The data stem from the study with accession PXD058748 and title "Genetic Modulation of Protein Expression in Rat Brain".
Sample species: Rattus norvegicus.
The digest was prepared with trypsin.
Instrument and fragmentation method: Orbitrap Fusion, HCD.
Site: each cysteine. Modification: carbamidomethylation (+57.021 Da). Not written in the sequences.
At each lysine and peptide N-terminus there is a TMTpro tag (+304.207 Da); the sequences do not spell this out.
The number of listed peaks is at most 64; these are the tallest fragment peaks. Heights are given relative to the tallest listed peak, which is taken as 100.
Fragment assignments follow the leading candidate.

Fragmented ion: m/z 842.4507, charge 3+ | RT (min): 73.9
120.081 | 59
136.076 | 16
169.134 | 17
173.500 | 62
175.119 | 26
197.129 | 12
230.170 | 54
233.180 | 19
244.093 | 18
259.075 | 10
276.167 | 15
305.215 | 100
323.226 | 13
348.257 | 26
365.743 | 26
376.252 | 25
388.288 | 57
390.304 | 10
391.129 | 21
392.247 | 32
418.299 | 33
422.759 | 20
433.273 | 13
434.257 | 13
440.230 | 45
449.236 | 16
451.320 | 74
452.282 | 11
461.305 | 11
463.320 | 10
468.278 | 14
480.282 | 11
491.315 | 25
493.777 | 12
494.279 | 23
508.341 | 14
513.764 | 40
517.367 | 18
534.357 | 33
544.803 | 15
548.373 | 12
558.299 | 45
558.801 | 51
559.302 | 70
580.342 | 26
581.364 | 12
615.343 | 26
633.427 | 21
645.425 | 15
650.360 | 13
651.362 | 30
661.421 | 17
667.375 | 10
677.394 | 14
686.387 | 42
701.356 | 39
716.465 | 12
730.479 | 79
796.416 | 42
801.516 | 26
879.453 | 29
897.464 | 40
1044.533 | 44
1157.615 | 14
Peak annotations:
451.320	y1 +K
376.252	b1 +A
433.273	b2 +G
580.342	b3 +F
667.375	b4 +S
796.416	b5 +E
897.464	b6 +T
1044.533	b7 +F
1157.615	b8 +L
534.357	y2-CH4SO
633.427	y3-CH4SO
730.479	y4-CH4SO
801.516	y5-CH4SO
879.453	b6-H2O
348.257	a1
391.129	NEM[Oxidation] internal
120.081	F immonium
305.215	cleaved tag
Possible identities:
  AGFSETFLNEM[Oxidation]IAPVM[Oxidation]K - high
Modifications: oxidation on M11 and oxidation on M16
Molecular formula: C101[13C]14H183N21[15N]4O33S2
Calculated monoisotopic mass: 2524.3203 Da
Error: +4.0 ppm
Matched intensity: 38%
Backbone bonds with an ion: 9 of 16
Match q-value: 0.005
Precursor neutral mass: 2524.330 Da
Stretches of unproven order: N9-M16